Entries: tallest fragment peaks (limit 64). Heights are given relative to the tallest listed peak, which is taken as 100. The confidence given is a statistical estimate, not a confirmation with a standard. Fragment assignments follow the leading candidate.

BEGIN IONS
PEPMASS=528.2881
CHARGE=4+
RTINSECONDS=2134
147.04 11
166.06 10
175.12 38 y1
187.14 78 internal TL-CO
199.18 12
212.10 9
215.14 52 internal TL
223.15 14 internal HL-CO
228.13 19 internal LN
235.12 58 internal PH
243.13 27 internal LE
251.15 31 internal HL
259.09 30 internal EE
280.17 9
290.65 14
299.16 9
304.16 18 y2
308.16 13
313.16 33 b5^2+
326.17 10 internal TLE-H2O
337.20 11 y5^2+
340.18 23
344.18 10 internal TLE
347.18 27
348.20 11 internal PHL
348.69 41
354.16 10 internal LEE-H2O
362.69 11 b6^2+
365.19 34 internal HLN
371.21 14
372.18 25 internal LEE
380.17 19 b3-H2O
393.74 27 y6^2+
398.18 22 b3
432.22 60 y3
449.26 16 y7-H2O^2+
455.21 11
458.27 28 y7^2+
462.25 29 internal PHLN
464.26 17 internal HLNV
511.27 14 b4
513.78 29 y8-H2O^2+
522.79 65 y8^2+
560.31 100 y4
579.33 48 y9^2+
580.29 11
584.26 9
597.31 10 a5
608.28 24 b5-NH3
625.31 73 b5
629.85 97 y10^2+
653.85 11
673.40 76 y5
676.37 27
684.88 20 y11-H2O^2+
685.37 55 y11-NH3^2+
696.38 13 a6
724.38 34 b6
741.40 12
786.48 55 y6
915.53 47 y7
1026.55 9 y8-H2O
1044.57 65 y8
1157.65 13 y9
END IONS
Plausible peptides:
  YPHLNVQTLEELLKQER, probability 99%
Mods: none | Formula: C94H152N26O29 | Theoretical neutral mass: 2109.1219 Da | Precursor mass error: +0.7 ppm | Species: Coprothermobacter proteolyticus

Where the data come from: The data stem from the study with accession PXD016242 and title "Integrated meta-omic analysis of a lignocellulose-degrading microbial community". Experimental condition: organism: SEM1b microbial consortium (Ruminiclostridium thermocellum, Coprothermobacter proteolyticus, Methanothermobacter thermautotrophicus and others); material: cells from culture; medium: spruce cellulose medium; time: 13 h. Proteolytic enzyme: trypsin. Instrument used: Q Exactive. Fragmentation used: HCD.